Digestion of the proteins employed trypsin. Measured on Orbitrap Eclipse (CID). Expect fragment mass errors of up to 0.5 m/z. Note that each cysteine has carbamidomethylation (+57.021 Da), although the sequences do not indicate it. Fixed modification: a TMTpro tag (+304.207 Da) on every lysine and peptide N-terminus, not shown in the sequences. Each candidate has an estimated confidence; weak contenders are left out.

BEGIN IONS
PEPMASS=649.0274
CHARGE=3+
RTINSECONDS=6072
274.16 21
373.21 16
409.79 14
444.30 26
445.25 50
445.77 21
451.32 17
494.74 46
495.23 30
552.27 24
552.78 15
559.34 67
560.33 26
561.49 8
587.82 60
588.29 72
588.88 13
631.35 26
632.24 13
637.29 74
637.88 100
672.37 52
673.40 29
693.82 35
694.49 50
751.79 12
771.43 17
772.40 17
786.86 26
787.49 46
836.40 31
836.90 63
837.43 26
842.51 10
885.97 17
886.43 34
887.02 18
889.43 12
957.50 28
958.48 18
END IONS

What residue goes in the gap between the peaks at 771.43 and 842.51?
gap=71.08; residue=alanine (A); residue mass=71.04

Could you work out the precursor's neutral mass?
Result 1944.060 Da; calc: (m/z − 1.00728) × 3.

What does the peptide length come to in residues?
It contains 16 residues.

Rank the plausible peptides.
QQAADAVDAVLDAVVR
How sure: confident

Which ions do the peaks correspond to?
ion	m/z
y2	274.16
y3	373.21
y4	444.30
y5	559.34
y6	672.37
y7	771.43
y8	842.51
y9	957.50
b6	889.43
b8²⁺	552.27
b9²⁺	588.29
b10²⁺	637.29
b11²⁺	693.82
b12²⁺	751.79
b13²⁺	786.86
b14²⁺	836.90
b15²⁺	886.43
y5 iso1	560.33
y6 iso1	673.40
y9 iso1	958.48